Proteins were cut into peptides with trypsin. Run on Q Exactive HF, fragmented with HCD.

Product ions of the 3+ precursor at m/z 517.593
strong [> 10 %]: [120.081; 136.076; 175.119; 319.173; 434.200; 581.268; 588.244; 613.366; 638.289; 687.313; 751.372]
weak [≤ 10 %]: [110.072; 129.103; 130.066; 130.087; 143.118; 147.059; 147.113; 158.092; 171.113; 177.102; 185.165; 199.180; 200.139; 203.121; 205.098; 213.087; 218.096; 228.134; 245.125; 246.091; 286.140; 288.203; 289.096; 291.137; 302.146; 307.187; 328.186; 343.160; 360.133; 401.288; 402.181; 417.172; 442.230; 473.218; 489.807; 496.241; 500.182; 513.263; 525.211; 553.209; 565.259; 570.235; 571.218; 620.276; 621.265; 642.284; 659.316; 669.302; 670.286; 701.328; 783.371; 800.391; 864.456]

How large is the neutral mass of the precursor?
(m/z − 1.00728) × 3 = 1549.757 Da.

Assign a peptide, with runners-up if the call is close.
AC(pam)NLDVILGFDGSR, 99%

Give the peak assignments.
* 175.119 = y(1)+
* 319.173 = y(3)+
* 434.200 = y(4)+
* 581.268 = y(5)+
* 291.137 = y(5)++
* 638.289 = y(6)+
* 751.372 = y(7)+
* 864.456 = y(8)+
* 246.091 = b(2)+
* 360.133 = b(3)+
* 473.218 = b(4)+
* 588.244 = b(5)+
* 687.313 = b(6)+
* 800.391 = b(7)+
* 158.092 = y(1)-NH3+
* 245.125 = y(2)-NH3+
* 302.146 = y(3)-NH3+
* 417.172 = y(4)-NH3+
* 620.276 = y(6)-H2O+
* 621.265 = y(6)-NH3+
* 570.235 = b(5)-H2O+
* 571.218 = b(5)-NH3+
* 669.302 = b(6)-H2O+
* 670.286 = b(6)-NH3+
* 783.371 = b(7)-NH3+
* 218.096 = a(2)+
* 659.316 = a(6)+
* 143.118 = int. LG-CO
* 171.113 = int. LG
* 177.102 = int. GF-CO
* 200.139 = int. NL-CO
* 205.098 = int. GF
* 228.134 = int. NL
* 289.096 = int. C(pam)N
* 328.186 = int. LDV
* 343.160 = int. NLD
* 402.181 = int. C(pam)NL
* 442.230 = int. NLDV
* 120.081 = F immonium

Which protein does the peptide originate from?
Collagen alpha-3(VI) chain (COL6A3, P12111), residues 1834 to 1847.